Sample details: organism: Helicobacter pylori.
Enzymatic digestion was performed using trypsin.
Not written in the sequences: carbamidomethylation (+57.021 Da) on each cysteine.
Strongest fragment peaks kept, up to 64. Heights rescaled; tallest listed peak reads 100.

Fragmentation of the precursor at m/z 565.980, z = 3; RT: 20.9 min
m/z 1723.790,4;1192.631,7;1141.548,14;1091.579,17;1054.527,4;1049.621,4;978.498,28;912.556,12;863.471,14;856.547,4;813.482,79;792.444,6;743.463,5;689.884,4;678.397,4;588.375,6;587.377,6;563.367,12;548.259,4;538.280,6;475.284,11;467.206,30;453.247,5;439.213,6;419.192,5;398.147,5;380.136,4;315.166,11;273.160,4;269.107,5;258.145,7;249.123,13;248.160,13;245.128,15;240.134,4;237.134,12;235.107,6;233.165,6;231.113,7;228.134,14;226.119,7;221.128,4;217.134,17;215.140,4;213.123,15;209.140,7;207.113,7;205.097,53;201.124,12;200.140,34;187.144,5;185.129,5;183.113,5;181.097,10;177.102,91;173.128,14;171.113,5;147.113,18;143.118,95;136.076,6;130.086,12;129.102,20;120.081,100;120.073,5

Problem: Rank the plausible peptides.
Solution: GFLPTMHVPQLNLTK 99%

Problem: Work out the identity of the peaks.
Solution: 147.113 -> y1, 248.160 -> y2, 475.284 -> y4, 588.375 -> y5, 813.482 -> y7, 912.556 -> y8, 1049.621 -> y9, 689.884 -> y12(2+), 205.097 -> b2, 129.102 -> y1-H2O, 130.086 -> y1-NH3, 177.102 -> a2, 187.144 -> internal LT-CO, 200.140 -> internal LN-CO, 209.140 -> internal HV-CO, 215.140 -> internal LT, 226.119 -> internal PQ, 228.134 -> internal LN, 237.134 -> internal HV, 269.107 -> internal MH, 453.247 -> internal PQLN, 467.206 -> internal PTMH, 120.081 -> F immonium

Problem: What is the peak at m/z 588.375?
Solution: The identity of the m/z 588.375 peak is y5: the last 5 residues (LNLTK), charge 1+.